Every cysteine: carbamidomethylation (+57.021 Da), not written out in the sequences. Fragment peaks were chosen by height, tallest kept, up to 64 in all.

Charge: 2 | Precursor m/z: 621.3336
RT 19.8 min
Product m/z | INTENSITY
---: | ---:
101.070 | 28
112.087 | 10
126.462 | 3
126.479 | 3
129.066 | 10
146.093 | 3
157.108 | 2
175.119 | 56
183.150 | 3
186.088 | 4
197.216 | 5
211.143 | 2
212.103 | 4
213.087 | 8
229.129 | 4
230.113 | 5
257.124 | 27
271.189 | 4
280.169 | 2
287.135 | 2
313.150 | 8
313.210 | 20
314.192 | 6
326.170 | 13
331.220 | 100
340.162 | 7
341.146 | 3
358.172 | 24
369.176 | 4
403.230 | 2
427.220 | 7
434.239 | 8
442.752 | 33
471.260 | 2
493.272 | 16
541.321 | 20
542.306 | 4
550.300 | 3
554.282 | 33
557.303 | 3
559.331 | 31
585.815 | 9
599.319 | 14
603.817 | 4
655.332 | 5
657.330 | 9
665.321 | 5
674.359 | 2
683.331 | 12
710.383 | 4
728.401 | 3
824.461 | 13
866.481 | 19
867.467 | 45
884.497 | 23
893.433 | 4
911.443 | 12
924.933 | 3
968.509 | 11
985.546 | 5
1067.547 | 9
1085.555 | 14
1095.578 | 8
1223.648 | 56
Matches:
1) AGQTPLDIDRR, probability 0.99
Modified residues: none
Monoisotopic mass: 1240.6524 Da
Intensity explained: 80%
Bond coverage: 8 of 10
From protein: Amine oxidase (SMACR_08598, A0A8S8ZVK4)
Residues: 91-101
Observed mass: 1240.653 Da
Fragment matches: 331.220: y2, 175.119: y1, 867.467: y7-17, 554.282: int. PLDID, 442.752: y7^2+, 559.331: y4, 101.070: a2, 257.124: b3, 358.172: b4, 884.497: y7, 313.210: y2-18, 541.321: y4-18, 866.481: y7-18, 493.272: y8^2+, 326.170: int. PLD, 683.331: b7, 911.443: b9, 968.509: y8-17, 129.066: b2, 112.087: immonium R-17, 1067.547: b10, 585.815: y10^2+, 657.330: y5-17, 434.239: y7-17^2+, 427.220: int. TPLD, 340.162: b4-18, 314.192: y2-17, 665.321: b7-18, 985.546: y8, 230.113: int. QT, 542.306: y4-17, 710.383: int. PLDIDR, 893.433: b9-18, 186.088: int. GQ, 212.103: int. QT-18, 229.129: a3, 341.146: b4-17, 550.300: b6-18, 183.150: int. PL-28, 557.303: y9^2+, 674.359: y5, 211.143: int. PL, 157.108: y1-18, 287.135: int. GQT

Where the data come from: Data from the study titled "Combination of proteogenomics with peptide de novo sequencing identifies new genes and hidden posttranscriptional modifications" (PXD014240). The analysed material came from Sordaria macrospora. Recorded for this sample: strain: R19027 (wild type); genotype: wild type; genome: PRJNA391581; material: mycelium; time: 7 days; medium: BMM liquid medium; method: trypsin digestion, pH 8. Digest: trypsin.